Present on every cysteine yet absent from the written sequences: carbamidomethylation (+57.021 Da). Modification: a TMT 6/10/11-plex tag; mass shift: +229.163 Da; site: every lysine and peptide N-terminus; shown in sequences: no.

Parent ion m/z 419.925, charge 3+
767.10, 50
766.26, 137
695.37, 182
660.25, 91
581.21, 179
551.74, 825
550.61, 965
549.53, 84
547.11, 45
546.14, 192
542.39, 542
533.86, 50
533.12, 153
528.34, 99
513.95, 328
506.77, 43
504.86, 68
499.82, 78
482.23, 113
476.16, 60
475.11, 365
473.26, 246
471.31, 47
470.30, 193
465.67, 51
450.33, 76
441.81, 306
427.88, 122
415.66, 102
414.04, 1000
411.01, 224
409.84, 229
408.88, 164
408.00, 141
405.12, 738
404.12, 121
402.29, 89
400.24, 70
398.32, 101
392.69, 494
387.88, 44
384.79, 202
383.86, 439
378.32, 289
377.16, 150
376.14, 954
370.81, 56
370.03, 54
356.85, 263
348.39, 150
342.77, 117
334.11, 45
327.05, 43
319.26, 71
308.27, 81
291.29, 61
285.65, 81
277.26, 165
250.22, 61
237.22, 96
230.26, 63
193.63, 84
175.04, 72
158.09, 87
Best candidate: RLVNAVGSGR (confident)
Matched intensity: 45% | Backbone bonds with an ion: 9 of 9 | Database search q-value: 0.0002 | Order not shown by the fragments: none
Peak labels: 175.04 is y1, 319.26 is y3, 376.14 is y4, 475.11 is y5, 546.14 is y6, 660.25 is y7, 193.63 is b1 2+, 250.22 is b2 2+, 356.85 is b4 2+, 392.69 is b5 2+, 441.81 is b6 2+, 470.30 is b7 2+, 513.95 is b8 2+, 542.39 is b9 2+, 482.23 is b2-NH3, 581.21 is b3-NH3, 695.37 is b4-NH3, 414.04 is precursor-H2O 3+, 377.16 is y4 M+1, 476.16 is y5 M+1, 547.11 is y6 M+1

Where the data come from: Sample species: Mus musculus. For digestion, trypsin was used. Fragmented by CID. The fragment scans are low resolution (about ±0.5 m/z).